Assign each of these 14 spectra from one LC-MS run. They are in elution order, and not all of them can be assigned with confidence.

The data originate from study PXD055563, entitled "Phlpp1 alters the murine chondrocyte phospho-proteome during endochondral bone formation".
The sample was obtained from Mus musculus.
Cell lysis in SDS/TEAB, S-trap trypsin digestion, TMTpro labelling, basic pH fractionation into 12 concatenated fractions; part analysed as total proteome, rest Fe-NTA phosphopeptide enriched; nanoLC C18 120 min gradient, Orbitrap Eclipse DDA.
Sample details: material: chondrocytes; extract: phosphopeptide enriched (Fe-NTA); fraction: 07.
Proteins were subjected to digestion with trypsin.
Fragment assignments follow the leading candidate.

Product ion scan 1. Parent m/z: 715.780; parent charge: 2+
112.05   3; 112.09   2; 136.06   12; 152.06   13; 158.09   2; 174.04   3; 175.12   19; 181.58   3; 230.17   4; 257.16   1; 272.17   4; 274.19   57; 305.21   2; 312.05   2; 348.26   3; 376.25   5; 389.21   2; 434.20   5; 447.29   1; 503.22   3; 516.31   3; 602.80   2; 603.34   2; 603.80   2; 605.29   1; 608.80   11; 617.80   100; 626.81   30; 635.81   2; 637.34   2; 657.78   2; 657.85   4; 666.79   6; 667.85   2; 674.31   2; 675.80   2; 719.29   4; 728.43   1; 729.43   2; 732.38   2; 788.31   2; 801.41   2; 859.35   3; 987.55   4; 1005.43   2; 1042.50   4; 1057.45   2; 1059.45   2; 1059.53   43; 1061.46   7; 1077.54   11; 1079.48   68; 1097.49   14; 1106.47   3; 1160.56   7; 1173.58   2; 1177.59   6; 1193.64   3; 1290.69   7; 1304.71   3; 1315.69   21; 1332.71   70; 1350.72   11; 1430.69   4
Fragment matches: 175.12 (y1+ +R), 434.20 (y4+ +SGD), 376.25 (b1+ +(tmtpro)-A), 447.29 (b2+ +A), 158.09 (y1-NH3+), 503.22 (y5-H3PO4+), 719.29 (y7-H3PO4+), 516.31 (b3-H3PO4+), 603.34 (b4-H3PO4+), 732.38 (b5-H3PO4+), 348.26 (a1+), 666.79 (prec-H3PO4++), 112.09 (Imm-R-NH3), 305.21 (whole tag)
Proposed sequence: (tmtpro)-AAS(ph)SES(ph)SGDR, 0.85
Explained intensity: 9%

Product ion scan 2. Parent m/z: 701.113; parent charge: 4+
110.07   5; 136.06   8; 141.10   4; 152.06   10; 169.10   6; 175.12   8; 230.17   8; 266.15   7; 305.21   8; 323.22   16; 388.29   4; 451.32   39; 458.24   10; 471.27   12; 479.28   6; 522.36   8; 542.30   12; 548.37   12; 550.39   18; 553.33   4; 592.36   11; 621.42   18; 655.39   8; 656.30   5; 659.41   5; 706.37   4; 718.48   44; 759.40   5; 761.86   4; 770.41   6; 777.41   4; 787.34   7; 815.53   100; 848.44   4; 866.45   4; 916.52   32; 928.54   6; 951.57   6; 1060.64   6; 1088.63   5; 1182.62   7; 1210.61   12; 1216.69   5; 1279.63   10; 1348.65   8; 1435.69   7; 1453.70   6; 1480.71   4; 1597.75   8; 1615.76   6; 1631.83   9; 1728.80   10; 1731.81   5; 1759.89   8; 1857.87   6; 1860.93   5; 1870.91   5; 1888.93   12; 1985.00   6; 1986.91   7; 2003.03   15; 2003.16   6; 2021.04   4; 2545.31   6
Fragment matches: 451.32 (y1+ +K(tmtpro)), 550.39 (y2+ +V), 621.42 (y3+ +A), 718.48 (y4+ +P), 815.53 (y5+ +P), 1210.61 (b8+), 1615.76 (b13+), 1857.87 (b15+ +NQ), 1986.91 (b16+ +E), 916.52 (b6-H3PO4+), 1279.63 (b9-H2O+), 1453.70 (b11-H2O+), 1597.75 (b13-H2O+), 759.40 (b13-H3PO4++), 1631.83 (b14-H3PO4+), 1759.89 (b15-H3PO4+), 1888.93 (b16-H3PO4+), 1182.62 (a8+), 141.10 (internal-PA-CO), 169.10 (internal-PA), 266.15 (internal-PPA), 305.21 (whole tag)
Proposed sequence: (tmtpro)-VSARES(ph)PVSSSSGNQEPPAVK(tmtpro), 0.90; alternatively (tmtpro)-VS(ph)ARESPVSSSSGNQEPPAVK(tmtpro), 0.05
Explained intensity: 56%

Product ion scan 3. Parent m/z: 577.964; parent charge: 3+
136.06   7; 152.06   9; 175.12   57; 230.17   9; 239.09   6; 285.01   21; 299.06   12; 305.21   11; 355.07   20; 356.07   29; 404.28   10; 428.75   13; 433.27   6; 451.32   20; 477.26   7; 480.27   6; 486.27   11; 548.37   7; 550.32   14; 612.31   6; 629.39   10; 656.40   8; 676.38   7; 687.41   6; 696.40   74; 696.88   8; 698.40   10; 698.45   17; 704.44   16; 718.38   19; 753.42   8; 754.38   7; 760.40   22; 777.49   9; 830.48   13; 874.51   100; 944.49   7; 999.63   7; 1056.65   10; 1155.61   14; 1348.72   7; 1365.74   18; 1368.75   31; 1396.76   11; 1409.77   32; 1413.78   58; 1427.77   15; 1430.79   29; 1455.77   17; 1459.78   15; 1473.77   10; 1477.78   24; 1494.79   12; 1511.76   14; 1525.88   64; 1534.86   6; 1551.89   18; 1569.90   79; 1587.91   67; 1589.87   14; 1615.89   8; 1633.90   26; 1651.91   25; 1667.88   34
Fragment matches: 175.12 (y1+ +R), 760.40 (y6+), 404.28 (b1+ +(tmtpro)-V), 704.44 (b4+ +SGR), 486.27 (y4-CH4SO+), 696.40 (y6-CH4SO+), 687.41 (b4-NH3+), 874.51 (b6-H3PO4+), 1459.78 (b11-H3PO4+), 305.21 (whole tag)
Proposed sequence: (tmtpro)-VSGRTS(ph)PLM(ox)LDR, 0.80; alternatively (tmtpro)-VSGRT(ph)SPLM(ox)LDR, 0.10

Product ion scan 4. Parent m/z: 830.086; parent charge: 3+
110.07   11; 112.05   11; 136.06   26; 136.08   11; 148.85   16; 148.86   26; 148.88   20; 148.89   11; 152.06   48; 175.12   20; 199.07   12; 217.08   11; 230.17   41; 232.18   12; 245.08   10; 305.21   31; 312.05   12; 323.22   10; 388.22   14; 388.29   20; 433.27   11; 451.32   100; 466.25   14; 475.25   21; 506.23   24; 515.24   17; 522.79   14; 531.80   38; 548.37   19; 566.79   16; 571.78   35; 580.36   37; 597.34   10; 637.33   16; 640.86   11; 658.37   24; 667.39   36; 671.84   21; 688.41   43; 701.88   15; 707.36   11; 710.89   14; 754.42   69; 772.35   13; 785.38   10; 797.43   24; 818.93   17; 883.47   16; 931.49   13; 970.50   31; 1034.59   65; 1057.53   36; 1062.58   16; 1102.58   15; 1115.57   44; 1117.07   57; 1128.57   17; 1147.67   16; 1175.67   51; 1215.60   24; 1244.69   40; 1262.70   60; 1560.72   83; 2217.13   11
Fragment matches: 451.32 (y1+ +K(tmtpro)), 580.36 (y2+ +E), 667.39 (y3+ +S), 754.42 (y4+ +S), 883.47 (y5+ +E), 970.50 (y6+ +S), 1057.53 (y7+ +S), 1128.57 (y8+ +A), 1215.60 (y9+ +S), 637.33 (b9++), 688.41 (b4-H2O+), 388.22 (b5-H3PO4++), 475.25 (b7-H3PO4++), 515.24 (b7-H2O++), 1062.58 (b8-H3PO4+), 531.80 (b8-H3PO4++), 571.78 (b8-H2O++), 1175.67 (b9-H3PO4+), 1262.70 (b10-H3PO4+), 671.84 (b10-H2O++), 707.36 (b11-H2O++), 710.89 (b12-H3PO4++), 818.93 (b14-H3PO4++), 797.43 (prec-H3PO4+++), 199.07 (internal-SE-H2O), 217.08 (internal-SE), 305.21 (whole tag)
Proposed sequence: (tmtpro)-RTGSS(ph)SSILSASSESSEK(tmtpro), 0.45; alternatively (tmtpro)-RTGS(ph)SSSILSASSESSEK(tmtpro), 0.30; alternatively (tmtpro)-RTGSSSS(ph)ILSASSESSEK(tmtpro), 0.10; alternatively (tmtpro)-RT(ph)GSSSSILSASSESSEK(tmtpro), 0.05

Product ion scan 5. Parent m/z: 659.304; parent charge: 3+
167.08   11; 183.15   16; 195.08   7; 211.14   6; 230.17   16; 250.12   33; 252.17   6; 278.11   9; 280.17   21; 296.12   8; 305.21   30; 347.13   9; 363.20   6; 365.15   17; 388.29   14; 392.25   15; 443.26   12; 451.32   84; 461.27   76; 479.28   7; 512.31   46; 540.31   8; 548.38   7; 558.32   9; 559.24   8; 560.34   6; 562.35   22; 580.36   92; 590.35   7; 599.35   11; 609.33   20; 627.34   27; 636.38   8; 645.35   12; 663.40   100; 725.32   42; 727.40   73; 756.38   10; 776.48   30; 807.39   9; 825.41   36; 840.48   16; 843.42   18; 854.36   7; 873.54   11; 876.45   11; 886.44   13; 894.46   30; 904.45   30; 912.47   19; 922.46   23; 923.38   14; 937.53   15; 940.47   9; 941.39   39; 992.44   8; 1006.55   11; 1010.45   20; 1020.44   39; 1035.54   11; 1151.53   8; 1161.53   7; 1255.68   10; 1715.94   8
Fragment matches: 451.32 (y1+ +K(tmtpro)), 580.36 (y2+ +E), 727.40 (y3+ +M(ox)), 840.48 (y4+ +L), 937.53 (y5+ +P), 392.25 (b1+ +(tmtpro)-S), 559.24 (b2+ +S(ph)), 562.35 (y2-H2O+), 663.40 (y3-CH4SO+), 776.48 (y4-CH4SO+), 873.54 (y5-CH4SO+), 1006.55 (y6-H3PO4+), 461.27 (b2-H3PO4+), 558.32 (b3-H3PO4+), 645.35 (b4-H3PO4+), 725.32 (b4-H2O+), 854.36 (b5-H2O+), 941.39 (b6-H3PO4+), 1151.53 (b8-H3PO4+), 305.21 (whole tag)
Proposed sequence: (tmtpro)-SS(ph)PSES(ph)PLM(ox)EK(tmtpro), 0.95
Explained intensity: 51%; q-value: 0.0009

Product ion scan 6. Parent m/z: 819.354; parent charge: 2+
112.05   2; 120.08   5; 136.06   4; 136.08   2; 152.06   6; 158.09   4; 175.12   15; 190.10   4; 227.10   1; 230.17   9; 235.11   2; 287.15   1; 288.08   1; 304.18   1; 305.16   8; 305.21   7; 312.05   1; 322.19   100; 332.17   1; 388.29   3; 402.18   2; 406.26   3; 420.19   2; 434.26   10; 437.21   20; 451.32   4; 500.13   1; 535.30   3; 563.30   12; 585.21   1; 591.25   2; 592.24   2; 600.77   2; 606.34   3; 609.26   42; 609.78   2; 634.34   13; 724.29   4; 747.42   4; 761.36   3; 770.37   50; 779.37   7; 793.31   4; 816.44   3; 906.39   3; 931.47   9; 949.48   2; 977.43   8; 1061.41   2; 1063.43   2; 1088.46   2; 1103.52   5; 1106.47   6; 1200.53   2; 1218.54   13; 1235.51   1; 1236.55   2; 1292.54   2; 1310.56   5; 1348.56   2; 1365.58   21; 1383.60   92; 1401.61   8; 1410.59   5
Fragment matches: 175.12 (y1+ +R), 322.19 (y2+ +F), 437.21 (y3+ +D), 609.26 (y5+ +GD), 724.29 (y6+ +D), 434.26 (b1+ +(tmtpro)-E), 563.30 (b2+ +E), 634.34 (b3+ +A), 747.42 (b4+ +L), 158.09 (y1-NH3+), 304.18 (y2-H2O+), 305.16 (y2-NH3+), 420.19 (y3-NH3+), 591.25 (y5-H2O+), 592.24 (y5-NH3+), 793.31 (y7-H3PO4+), 906.39 (y8-H3PO4+), 977.43 (y9-H3PO4+), 1106.47 (y10-H3PO4+), 816.44 (b5-H3PO4+), 931.47 (b6-H3PO4+), 1103.52 (b8-H3PO4+), 1218.54 (b9-H3PO4+), 406.26 (a1+), 535.30 (a2+), 606.34 (a3+), 770.37 (prec-H3PO4++), 288.08 (internal-DGD), 120.08 (Imm-F), 305.21 (whole tag)
Proposed sequence: (tmtpro)-EEALS(ph)DGDDFR, 0.99
Explained intensity: 64%; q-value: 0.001

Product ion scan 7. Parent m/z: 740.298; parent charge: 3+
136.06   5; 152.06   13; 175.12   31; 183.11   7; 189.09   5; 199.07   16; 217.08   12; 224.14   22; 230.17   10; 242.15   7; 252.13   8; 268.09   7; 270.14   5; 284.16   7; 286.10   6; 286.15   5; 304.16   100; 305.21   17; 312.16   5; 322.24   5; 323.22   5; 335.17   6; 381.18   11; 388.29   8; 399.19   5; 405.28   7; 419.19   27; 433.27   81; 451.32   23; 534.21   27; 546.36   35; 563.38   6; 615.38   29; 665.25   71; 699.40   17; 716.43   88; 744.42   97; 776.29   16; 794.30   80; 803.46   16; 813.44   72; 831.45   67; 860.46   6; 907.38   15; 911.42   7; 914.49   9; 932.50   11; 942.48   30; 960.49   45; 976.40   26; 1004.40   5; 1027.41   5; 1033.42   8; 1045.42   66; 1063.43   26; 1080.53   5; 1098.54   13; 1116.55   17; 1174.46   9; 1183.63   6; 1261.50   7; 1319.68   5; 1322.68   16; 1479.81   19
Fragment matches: 175.12 (y1+ +R), 304.16 (y2+ +E), 419.19 (y3+ +D), 534.21 (y4+ +D), 665.25 (y5+ +M), 794.30 (y6+ +E), 907.38 (y7+ +L), 433.27 (b1+ +(tmtpro)-Q), 546.36 (b2+ +L), 286.15 (y2-H2O+), 776.29 (y6-H2O+), 976.40 (y8-H3PO4+), 1063.43 (y9-H3PO4+), 615.38 (b3-H3PO4+), 744.42 (b4-H3PO4+), 831.45 (b5-H3PO4+), 911.42 (b5-H2O+), 960.49 (b6-H3PO4+), 405.28 (a1+), 189.09 (internal-ES-CO), 199.07 (internal-ES-H2O), 217.08 (internal-ES), 305.21 (whole tag)
Proposed sequence: (tmtpro)-QLS(ph)ESESS(ph)LEMDDER, 0.90; alternatively (tmtpro)-QLS(ph)ESES(ph)SLEMDDER, 0.05
Explained intensity: 58%

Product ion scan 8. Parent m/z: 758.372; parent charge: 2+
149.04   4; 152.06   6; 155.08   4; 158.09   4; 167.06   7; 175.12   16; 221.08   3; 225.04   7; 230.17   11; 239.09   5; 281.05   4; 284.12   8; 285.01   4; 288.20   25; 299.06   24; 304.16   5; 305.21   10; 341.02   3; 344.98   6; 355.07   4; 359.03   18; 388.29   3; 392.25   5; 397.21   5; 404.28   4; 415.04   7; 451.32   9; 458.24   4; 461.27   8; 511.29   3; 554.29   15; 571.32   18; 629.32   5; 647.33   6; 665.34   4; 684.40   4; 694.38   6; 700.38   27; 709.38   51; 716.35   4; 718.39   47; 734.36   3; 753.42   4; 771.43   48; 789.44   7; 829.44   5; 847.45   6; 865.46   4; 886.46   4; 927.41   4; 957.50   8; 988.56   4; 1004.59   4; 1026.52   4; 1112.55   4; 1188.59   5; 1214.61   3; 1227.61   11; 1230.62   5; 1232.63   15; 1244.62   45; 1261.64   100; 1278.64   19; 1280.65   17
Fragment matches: 175.12 (y1+ +R), 288.20 (y2+ +L), 571.32 (y5+ +PGE), 684.40 (y6+ +L), 771.43 (y7+ +S), 886.46 (y8+ +D), 957.50 (y9+ +A), 392.25 (b1+ +(tmtpro)-S), 158.09 (y1-NH3+), 554.29 (y5-NH3+), 753.42 (y7-H2O+), 1026.52 (y10-H3PO4+), 461.27 (b2-H3PO4+), 647.33 (b4-H3PO4+), 734.36 (b5-H3PO4+), 847.45 (b6-H3PO4+), 927.41 (b6-H2O+), 709.38 (prec-H3PO4++), 284.12 (internal-PGE), 397.21 (internal-LPGE), 305.21 (whole tag)
Proposed sequence: (tmtpro)-SS(ph)ADSLPGELR, 0.98
Explained intensity: 34%

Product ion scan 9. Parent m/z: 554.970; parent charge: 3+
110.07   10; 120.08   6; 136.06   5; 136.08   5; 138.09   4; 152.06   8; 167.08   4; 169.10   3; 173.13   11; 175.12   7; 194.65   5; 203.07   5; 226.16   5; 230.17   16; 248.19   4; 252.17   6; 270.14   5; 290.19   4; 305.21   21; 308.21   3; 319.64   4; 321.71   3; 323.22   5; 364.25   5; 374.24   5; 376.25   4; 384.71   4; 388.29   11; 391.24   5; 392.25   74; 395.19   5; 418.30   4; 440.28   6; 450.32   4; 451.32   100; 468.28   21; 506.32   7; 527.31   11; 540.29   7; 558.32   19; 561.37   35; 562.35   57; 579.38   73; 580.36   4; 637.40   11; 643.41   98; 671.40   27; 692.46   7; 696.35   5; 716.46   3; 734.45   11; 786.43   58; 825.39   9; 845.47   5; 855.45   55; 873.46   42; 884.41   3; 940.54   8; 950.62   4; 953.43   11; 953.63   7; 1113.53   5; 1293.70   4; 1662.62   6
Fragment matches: 451.32 (y1+ +K(tmtpro)), 226.16 (y1++), 579.38 (y2+ +Q), 290.19 (y2++), 692.46 (y3+ +I), 392.25 (b1+ +(tmtpro)-S), 884.41 (b5+), 561.37 (y2-H2O+), 562.35 (y2-NH3+), 558.32 (b3-H3PO4+), 671.40 (b4-H3PO4+), 786.43 (b5-H3PO4+), 873.46 (b6-H3PO4+), 953.43 (b6-H2O+), 364.25 (a1+), 203.07 (internal-DS), 305.21 (whole tag)
Proposed sequence: (tmtpro)-SPS(ph)IDSIQK(tmtpro), 0.98
Explained intensity: 55%; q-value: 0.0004

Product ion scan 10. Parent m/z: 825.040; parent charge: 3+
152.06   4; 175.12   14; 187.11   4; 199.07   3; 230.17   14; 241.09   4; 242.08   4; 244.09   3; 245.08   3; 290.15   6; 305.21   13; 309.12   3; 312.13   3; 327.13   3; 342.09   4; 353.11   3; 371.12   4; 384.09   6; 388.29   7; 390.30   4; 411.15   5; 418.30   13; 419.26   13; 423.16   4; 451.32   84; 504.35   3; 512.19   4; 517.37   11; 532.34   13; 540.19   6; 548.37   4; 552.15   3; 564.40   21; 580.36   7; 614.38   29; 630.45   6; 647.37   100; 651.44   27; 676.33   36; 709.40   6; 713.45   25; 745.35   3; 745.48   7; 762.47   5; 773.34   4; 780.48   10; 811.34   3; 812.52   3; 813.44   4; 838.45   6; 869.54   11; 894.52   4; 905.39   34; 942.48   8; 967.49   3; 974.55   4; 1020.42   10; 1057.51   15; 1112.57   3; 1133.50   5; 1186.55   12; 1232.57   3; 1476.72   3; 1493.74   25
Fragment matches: 451.32 (y1+ +K(tmtpro)), 564.40 (y2+ +I), 651.44 (y3+ +S), 780.48 (y4+ +E), 894.52 (y5+ +N), 419.26 (b1+ +(tmtpro)-N), 532.34 (b2+ +L), 647.37 (b3+ +D), 762.47 (y4-H2O+), 773.34 (y11-NH3++), 813.44 (b5-H3PO4+), 942.48 (b6-H3PO4+), 1057.51 (b7-H3PO4+), 1186.55 (b8-H3PO4+), 504.35 (a2+), 244.09 (internal-NE), 245.08 (internal-ED), 305.21 (whole tag)
Proposed sequence: (tmtpro)-NLDPS(ph)EDEAS(ph)GNESIK(tmtpro), 0.99
Explained intensity: 48%; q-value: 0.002

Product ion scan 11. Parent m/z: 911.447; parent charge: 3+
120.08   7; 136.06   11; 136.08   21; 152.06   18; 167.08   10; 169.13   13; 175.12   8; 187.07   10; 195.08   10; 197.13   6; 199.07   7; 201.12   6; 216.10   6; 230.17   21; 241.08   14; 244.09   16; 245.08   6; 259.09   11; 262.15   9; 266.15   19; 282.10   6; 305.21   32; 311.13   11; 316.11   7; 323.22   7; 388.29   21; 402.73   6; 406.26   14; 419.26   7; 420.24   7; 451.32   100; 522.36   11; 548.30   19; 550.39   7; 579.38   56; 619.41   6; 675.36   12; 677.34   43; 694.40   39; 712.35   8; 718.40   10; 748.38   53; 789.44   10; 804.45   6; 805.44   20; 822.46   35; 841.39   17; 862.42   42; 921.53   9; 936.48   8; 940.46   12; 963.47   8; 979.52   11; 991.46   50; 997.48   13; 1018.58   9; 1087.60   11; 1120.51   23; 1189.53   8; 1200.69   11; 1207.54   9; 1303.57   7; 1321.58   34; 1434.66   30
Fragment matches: 451.32 (y1+ +K(tmtpro)), 522.36 (y2+ +A), 579.38 (y3+ +G), 694.40 (y4+ +D), 822.46 (y5+ +Q), 921.53 (y6+ +V), 1018.58 (y7+ +P), 419.26 (b2+ +(tmtpro)-GG), 548.30 (b3+ +E), 677.34 (b4+ +E), 748.38 (b5+ +A), 862.42 (b6+ +N), 991.46 (b7+ +E), 1120.51 (b8+ +E), 1207.54 (b9+ +S), 1321.58 (b10+ +N), 1434.66 (b11+ +L), 804.45 (y5-H2O+), 805.44 (y5-NH3+), 402.73 (y5-H2O++), 1087.60 (y8-H3PO4+), 1200.69 (y9-H3PO4+), 1189.53 (b9-H2O+), 1303.57 (b10-H2O+), 963.47 (a7+), 169.13 (internal-PV-CO), 187.07 (internal-GE), 197.13 (internal-PV), 216.10 (internal-NE-CO), 241.08 (internal-EE-H2O), 244.09 (internal-NE), 259.09 (internal-EE), 316.11 (internal-GEE), 305.21 (whole tag)
Proposed sequence: (tmtpro)-GGEEANEESNLLS(ph)PVQDGAK(tmtpro), 0.99
Explained intensity: 70%; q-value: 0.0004

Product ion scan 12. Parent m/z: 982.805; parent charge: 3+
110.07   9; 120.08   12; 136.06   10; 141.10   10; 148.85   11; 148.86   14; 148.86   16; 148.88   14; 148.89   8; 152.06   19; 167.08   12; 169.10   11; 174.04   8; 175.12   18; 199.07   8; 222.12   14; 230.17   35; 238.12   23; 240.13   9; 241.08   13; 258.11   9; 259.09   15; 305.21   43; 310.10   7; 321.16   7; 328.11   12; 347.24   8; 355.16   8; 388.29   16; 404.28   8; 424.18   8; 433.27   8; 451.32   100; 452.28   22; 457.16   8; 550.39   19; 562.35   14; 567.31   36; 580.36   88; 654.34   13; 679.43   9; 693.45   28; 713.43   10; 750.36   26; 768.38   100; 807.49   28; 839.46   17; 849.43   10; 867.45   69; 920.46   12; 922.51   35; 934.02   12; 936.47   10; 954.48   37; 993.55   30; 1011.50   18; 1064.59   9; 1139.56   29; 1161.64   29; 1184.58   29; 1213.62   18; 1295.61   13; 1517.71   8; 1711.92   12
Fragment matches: 451.32 (y1+ +K(tmtpro)), 580.36 (y2+ +E), 693.45 (y3+ +I), 807.49 (y4+ +N), 922.51 (y5+ +D), 993.55 (y6+ +A), 1064.59 (y7+ +A), 1161.64 (y8+ +P), 452.28 (b1+ +(tmtpro)-F), 567.31 (b2+ +D), 654.34 (b3+ +S), 768.38 (b4+ +N), 867.45 (b5+ +V), 954.48 (b6+ +S), 1011.50 (b7+ +G), 1139.56 (b8+ +Q), 1517.71 (b12+), 562.35 (y2-H2O+), 936.47 (b6-H2O+), 1295.61 (b10-H2O+), 839.46 (a5+), 141.10 (internal-PA-CO), 169.10 (internal-PA), 240.13 (internal-PAA), 258.11 (internal-AAD), 355.16 (internal-PAAD), 120.08 (Imm-F), 305.21 (whole tag)
Proposed sequence: (tmtpro)-FDSNVSGQSSFGTS(ph)PAADNIEK(tmtpro), 0.80; alternatively (tmtpro)-FDSNVSGQSSFGT(ph)SPAADNIEK(tmtpro), 0.05

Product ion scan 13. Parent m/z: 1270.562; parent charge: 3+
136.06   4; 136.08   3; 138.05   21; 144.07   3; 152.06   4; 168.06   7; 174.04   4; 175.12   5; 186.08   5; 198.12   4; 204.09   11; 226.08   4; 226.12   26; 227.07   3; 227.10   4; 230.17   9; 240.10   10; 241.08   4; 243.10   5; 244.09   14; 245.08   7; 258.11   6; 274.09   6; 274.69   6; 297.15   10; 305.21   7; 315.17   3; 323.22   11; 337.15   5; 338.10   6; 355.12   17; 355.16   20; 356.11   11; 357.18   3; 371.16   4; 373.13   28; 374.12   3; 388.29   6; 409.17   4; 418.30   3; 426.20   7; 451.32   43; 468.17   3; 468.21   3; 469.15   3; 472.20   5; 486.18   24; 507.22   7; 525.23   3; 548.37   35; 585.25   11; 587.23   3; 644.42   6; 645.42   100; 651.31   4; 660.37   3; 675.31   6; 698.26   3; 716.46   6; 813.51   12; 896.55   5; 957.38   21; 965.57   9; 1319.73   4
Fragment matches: 451.32 (y1+ +K(tmtpro)), 548.37 (y2+ +P), 274.69 (y2++), 645.42 (y3+ +P), 323.22 (y3++), 716.46 (y4+ +A), 813.51 (y5+ +P), 243.10 (b2+ +(ac)-AE), 371.16 (b3+ +Q), 486.18 (b4+ +D), 585.25 (b5+ +V), 957.38 (b8+ +ENE), 896.55 (y6-H3PO4+), 468.17 (b4-H2O+), 469.15 (b4-NH3+), 198.12 (internal-PQ-CO), 226.12 (internal-PQ), 227.07 (internal-DE-H2O), 227.10 (internal-EP), 240.10 (internal-EQ-H2O), 244.09 (internal-QD), 245.08 (internal-DE), 258.11 (internal-EQ), 297.15 (internal-PQA), 337.15 (internal-EPQ-H2O), 355.12 (internal-EQD-H2O), 355.16 (internal-EPQ), 356.11 (internal-EDE-H2O), 357.18 (internal-NEL), 373.13 (internal-EQD), 374.12 (internal-EDE), 426.20 (internal-EPQA), 472.20 (internal-EQDV), 651.31 (internal-PQAPQE), 136.08 (Imm-Y), 305.21 (whole tag)
Proposed sequence: (ac)-AEQDVENELLDYDEDEEPQAPQEST(ph)PAPPK(tmtpro), 0.80; alternatively (ac)-AEQDVENELLDYDEDEEPQAPQES(ph)TPAPPK(tmtpro), 0.05

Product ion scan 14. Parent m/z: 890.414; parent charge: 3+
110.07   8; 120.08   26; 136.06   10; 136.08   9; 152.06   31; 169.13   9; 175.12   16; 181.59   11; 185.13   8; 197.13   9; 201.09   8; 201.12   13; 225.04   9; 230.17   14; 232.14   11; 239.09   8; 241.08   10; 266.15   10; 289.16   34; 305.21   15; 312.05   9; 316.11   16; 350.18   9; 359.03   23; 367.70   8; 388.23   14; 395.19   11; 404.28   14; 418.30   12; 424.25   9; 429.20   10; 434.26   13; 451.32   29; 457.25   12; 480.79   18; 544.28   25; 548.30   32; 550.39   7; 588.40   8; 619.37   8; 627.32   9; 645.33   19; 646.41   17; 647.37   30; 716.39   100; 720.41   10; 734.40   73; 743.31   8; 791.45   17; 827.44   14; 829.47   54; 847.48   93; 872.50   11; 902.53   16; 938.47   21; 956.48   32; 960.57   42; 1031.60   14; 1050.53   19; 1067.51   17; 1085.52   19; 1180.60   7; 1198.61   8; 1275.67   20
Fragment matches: 175.12 (y1+ +R), 232.14 (y2+ +G), 289.16 (y3+ +G), 388.23 (y4+ +V), 743.31 (y7+ +TSS(ph)), 434.26 (b1+ +(tmtpro)-E), 548.30 (b2+ +N), 647.37 (b3+ +V), 734.40 (b4+ +S), 847.48 (b5+ +L), 960.57 (b6+ +L), 1031.60 (b7+ +A), 1275.67 (b9+ +ED), 457.25 (y5-H3PO4+), 544.28 (y6-H3PO4+), 645.33 (y7-H3PO4+), 716.39 (b4-H2O+), 829.47 (b5-H2O+), 619.37 (a3+), 185.13 (internal-LA), 201.09 (internal-AE), 201.12 (internal-SL), 316.11 (internal-AED), 429.20 (internal-LAED), 305.21 (whole tag)
Proposed sequence: (tmtpro)-ENVSLLAEDLEES(ph)LTSS(ph)VGGR, 0.95
Explained intensity: 56%; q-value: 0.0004